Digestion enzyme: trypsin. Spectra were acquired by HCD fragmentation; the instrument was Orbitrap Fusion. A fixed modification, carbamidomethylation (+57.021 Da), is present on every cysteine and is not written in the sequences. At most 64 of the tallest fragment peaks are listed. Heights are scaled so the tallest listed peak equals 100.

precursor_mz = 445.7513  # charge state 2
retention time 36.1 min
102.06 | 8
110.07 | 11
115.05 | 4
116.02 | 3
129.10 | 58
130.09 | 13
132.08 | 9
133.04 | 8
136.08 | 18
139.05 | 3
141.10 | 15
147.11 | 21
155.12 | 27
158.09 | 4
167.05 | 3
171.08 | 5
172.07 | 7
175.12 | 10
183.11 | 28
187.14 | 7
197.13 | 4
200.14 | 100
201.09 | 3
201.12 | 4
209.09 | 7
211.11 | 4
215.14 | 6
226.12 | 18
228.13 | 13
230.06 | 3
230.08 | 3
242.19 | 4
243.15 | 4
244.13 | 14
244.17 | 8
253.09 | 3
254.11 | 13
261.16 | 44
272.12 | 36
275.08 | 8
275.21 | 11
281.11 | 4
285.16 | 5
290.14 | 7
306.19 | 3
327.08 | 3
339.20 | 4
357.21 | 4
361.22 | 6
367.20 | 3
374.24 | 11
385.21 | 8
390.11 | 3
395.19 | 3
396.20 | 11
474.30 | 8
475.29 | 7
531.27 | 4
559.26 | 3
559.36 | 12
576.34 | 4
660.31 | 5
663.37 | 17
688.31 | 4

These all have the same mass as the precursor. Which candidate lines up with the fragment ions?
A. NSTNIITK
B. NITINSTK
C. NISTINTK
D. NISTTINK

Candidate D.

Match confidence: 0.99
Fragment ions: [(129.10, "y1-H2O"), (130.09, "y1-NH3"), (147.11, "y1"), (200.14, "a2"), (211.11, "b2-NH3"), (228.13, "b2"), (243.15, "y2-H2O"), (244.13, "y2-NH3"), (261.16, "y2"), (272.12, "STT-H2O internal"), (290.14, "STT internal"), (357.21, "y3-NH3"), (374.24, "y3"), (475.29, "y4"), (576.34, "y5"), (663.37, "y6")]